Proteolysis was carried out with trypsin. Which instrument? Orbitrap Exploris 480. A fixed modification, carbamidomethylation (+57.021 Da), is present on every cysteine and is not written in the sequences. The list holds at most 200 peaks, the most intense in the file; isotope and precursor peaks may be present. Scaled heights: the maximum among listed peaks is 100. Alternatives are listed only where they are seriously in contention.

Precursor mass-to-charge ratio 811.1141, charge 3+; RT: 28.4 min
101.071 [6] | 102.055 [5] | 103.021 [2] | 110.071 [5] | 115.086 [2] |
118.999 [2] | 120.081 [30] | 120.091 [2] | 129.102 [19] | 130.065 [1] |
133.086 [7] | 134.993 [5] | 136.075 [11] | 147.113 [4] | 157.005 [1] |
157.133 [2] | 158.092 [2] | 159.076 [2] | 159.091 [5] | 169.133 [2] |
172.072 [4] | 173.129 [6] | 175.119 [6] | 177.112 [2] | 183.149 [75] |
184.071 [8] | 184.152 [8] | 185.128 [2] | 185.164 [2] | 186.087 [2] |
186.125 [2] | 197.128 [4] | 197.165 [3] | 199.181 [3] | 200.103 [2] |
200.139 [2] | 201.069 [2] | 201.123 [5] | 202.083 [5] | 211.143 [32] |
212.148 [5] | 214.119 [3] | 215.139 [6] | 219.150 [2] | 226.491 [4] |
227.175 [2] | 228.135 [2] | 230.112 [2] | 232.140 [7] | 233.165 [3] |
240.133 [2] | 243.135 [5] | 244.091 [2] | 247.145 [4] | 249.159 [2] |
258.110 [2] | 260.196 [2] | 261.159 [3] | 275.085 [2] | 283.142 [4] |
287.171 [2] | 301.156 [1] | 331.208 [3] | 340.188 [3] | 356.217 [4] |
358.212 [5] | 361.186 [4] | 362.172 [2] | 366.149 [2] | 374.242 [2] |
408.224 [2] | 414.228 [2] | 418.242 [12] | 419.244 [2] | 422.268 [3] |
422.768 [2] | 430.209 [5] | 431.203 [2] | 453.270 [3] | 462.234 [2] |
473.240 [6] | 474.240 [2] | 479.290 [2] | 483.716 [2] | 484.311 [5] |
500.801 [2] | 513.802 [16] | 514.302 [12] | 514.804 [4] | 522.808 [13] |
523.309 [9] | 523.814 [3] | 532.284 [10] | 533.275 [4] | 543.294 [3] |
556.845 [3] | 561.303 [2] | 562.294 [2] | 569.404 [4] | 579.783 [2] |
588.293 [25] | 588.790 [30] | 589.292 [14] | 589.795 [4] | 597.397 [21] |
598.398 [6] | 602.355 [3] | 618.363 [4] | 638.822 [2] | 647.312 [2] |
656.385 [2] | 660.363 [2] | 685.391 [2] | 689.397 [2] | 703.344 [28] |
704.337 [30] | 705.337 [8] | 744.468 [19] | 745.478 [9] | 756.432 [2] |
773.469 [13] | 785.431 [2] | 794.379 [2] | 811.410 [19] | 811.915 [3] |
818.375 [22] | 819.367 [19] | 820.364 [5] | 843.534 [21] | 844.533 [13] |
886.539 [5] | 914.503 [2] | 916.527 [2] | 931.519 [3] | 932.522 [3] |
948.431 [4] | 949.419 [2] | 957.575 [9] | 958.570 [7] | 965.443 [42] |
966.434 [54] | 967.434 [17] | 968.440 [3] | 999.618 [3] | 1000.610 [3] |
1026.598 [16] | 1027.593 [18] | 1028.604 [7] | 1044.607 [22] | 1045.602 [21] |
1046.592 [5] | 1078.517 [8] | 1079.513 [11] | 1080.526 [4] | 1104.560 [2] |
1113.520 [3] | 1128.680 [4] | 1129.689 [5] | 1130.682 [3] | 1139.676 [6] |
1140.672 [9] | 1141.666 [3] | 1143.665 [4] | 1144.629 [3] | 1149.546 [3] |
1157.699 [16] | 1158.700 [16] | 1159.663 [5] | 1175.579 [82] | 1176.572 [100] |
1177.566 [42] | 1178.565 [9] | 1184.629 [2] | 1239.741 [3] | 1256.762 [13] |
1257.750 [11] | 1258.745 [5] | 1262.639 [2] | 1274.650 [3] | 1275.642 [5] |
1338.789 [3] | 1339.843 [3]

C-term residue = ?
R = arginine.

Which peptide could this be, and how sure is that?
KIELIFVNSLVPIFDGNNSVGR 0.99

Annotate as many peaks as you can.
102.055 [imm(E)], 120.081 [imm(F)], 158.092 [y1-NH3], 169.133 [int VP-CO], 172.072 [int GN], 173.129 [int SL-CO], 175.119 [y1], 177.112 [b3-H2O(2+)], 183.149 [int PI-CO], 184.071 [int NS-H2O], 184.152 [int PI-CO 13C], 186.125 [int VN-CO], 197.128 [int VP], 199.181 [int LI-CO], 201.123 [int SL], 202.083 [int NS], 211.143 [int PI], 212.148 [int PI 13C], 214.119 [int VN], 215.139 [int IE-CO], 219.150 [int FV-CO], 227.175 [int LI], 232.140 [y2], 233.165 [int IF-CO], 243.135 [int IE], 247.145 [int FV], 261.159 [int IF], 331.208 [y3], 356.217 [int IEL], 358.212 [int PIF], 361.186 [int FVN], 374.242 [int LIF], 418.242 [y4], 419.244 [y4 13C], 422.268 [b7(2+)], 422.768 [b7(2+) 13C], 473.240 [int PIFD], 474.240 [int PIFD 13C], 479.290 [b8(2+)], 484.311 [b4], 513.802 [b9-H2O(2+)], 514.302 [b9-H2O(2+) 13C], 514.804 [b9-H2O(2+) 13C2], 522.808 [b9(2+)], 523.309 [b9(2+) 13C], 523.814 [b9(2+) 13C2], 532.284 [y5], 569.404 [a5], 579.783 [y11-NH3(2+)], 588.293 [y11(2+)], 588.790 [y11(2+) 13C], 589.292 [y11(2+) 13C2], 589.795 [y11(2+) 13C3], 597.397 [b5], 598.398 [b5 13C], 703.344 [y7], 744.468 [b6], 745.478 [b6 13C], 818.375 [y8], 843.534 [b7], 844.533 [b7 13C], 957.575 [b8], 958.570 [b8 13C], 965.443 [y9], 1026.598 [b9-H2O], 1027.593 [b9-H2O 13C], 1028.604 [b9-H2O 13C2], 1044.607 [b9], 1045.602 [b9 13C], 1139.676 [b10-H2O], 1140.672 [b10-NH3], 1141.666 [b10-NH3 13C], 1157.699 [b10], 1158.700 [b10 13C], 1175.579 [y11], 1239.741 [b11-NH3], 1256.762 [b11], 1274.650 [y12]